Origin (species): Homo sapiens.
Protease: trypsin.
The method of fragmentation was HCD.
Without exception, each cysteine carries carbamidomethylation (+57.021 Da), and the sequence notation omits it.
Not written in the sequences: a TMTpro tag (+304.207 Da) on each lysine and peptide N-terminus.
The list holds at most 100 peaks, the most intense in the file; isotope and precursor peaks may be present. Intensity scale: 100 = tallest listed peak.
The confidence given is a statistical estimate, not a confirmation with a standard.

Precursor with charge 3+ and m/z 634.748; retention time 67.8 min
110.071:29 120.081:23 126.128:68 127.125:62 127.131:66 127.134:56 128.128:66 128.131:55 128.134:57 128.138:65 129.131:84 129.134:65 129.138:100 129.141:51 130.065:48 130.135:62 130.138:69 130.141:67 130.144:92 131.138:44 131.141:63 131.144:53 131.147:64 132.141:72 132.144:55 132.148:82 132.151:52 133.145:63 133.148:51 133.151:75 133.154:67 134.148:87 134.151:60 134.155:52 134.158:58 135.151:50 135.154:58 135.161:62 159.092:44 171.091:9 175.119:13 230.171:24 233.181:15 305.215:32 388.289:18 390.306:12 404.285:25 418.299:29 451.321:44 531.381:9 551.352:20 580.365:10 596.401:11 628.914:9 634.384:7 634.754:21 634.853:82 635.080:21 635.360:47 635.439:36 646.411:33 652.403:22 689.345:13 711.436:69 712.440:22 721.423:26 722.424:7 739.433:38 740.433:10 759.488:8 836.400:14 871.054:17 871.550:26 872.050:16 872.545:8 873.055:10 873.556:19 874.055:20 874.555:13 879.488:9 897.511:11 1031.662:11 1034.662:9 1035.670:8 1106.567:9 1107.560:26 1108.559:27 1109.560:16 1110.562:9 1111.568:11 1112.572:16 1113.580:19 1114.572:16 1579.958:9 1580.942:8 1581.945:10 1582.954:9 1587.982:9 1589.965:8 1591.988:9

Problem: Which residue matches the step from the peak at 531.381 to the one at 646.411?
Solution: Here the gap is 115.030, a match for aspartate (D) with its residue mass of 115.027.

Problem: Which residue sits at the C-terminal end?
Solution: K, that is, lysine.

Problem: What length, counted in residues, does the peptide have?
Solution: It contains 8 residues.

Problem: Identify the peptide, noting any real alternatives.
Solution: LLDLKPYK 99%

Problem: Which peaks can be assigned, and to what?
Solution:
- 451.32: y1
- 711.44: y3
- 628.91: y5^2
- 418.30: b1
- 531.38: b2
- 646.41: b3
- 759.49: b4
- 596.40: b5^2
- 390.31: a1
- 305.22: whole tag
- 126.13: reporter ion
- 127.13: reporter ion
- 127.13: reporter ion
- 127.13: reporter ion
- 128.13: reporter ion
- 128.13: reporter ion
- 128.13: reporter ion
- 128.14: reporter ion
- 129.13: reporter ion
- 129.13: reporter ion
- 129.14: reporter ion
- 129.14: reporter ion
- 130.14: reporter ion
- 130.14: reporter ion
- 130.14: reporter ion
- 130.14: reporter ion
- 131.14: reporter ion
- 131.14: reporter ion
- 131.14: reporter ion
- 131.15: reporter ion
- 132.14: reporter ion
- 132.14: reporter ion
- 132.15: reporter ion
- 132.15: reporter ion
- 133.15: reporter ion
- 133.15: reporter ion
- 133.15: reporter ion
- 133.15: reporter ion
- 134.15: reporter ion
- 134.15: reporter ion
- 134.16: reporter ion
- 134.16: reporter ion
- 135.15: reporter ion
- 135.15: reporter ion
- 135.16: reporter ion
- 712.44: y3 iso1